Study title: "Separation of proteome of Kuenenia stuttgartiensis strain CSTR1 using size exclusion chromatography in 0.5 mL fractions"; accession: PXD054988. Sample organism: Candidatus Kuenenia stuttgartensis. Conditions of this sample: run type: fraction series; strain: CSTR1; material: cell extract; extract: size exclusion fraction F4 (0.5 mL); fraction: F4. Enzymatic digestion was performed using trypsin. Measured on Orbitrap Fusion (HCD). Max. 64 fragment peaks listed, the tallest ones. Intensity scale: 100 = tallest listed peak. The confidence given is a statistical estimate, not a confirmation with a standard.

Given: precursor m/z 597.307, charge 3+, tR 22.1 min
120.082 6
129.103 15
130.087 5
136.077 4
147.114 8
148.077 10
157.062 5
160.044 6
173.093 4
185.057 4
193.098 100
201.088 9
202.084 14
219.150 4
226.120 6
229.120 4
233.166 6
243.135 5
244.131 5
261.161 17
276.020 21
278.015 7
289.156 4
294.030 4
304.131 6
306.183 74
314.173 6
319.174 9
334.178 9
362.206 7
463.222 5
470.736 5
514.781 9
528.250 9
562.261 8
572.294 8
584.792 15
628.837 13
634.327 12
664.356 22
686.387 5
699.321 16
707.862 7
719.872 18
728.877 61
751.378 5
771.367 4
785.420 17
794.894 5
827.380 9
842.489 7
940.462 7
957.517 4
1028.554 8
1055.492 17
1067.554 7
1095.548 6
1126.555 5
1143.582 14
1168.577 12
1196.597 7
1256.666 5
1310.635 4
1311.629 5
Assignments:
147.11  y1
261.16  y2
362.21  y3
686.39  y6
842.49  y7
957.52  y8
1028.55  y9
514.78  y9 2+
1143.58  y10
572.29  y10 2+
1256.67  y11
628.84  y11 2+
664.36  y12 2+
728.88  y13 2+
785.42  y14 2+
334.18  b2
463.22  b3
129.10  y1-H2O
130.09  y1-NH3
244.13  y2-NH3
173.09  y3-NH3 2+
1126.56  y10-NH3
719.87  y13-H2O 2+
193.10  a1
306.18  a2
201.09  internal-EA
229.12  internal-LD
243.14  internal-IE
314.17  internal-IEA
136.08  immonium Y
Likeliest peptide: (cam)-YIEALDADRPNLTNK
How sure: 0.80